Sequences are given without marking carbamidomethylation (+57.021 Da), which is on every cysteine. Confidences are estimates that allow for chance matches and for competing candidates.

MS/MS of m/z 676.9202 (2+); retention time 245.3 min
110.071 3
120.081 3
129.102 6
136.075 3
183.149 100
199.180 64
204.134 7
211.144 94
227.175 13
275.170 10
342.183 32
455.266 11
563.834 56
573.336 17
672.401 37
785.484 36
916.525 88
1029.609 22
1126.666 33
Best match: LIPLMIVNALAGK
Confidence: high
Other candidates: none
PTMs: none; Theoretical neutral mass: 1351.8261 Da; Matched intensity: 99%; Backbone bonds with an ion: 8 of 12; Precursor neutral mass: 1351.826 Da; Stretches of unproven order: N8-L10, G12-K13
Assignments: 183.149 -> int IP-CO, 211.144 -> int IP, 916.525 -> y9, 199.180 -> a2, 563.834 -> y11++, 672.401 -> y7, 785.484 -> y8, 1126.666 -> y11, 342.183 -> int PLM, 1029.609 -> y10, 573.336 -> y6, 227.175 -> b2, 455.266 -> int IPLM, 275.170 -> y3, 204.134 -> y2, 129.102 -> y1-H2O

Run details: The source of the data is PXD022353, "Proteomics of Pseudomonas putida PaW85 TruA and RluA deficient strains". Sample source (organism): Pseudomonas putida KT2440. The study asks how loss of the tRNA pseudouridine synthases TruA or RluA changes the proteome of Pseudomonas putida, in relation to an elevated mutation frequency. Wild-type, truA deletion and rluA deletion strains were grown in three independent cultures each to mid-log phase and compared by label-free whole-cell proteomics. The sample: strain: PaW85 (KT2440 isogenic); material: whole cells; genotype: wild type; medium: M9 glucose + casamino acids; time: mid-log phase. Digest: trypsin. The spectra were recorded on LTQ Orbitrap XL.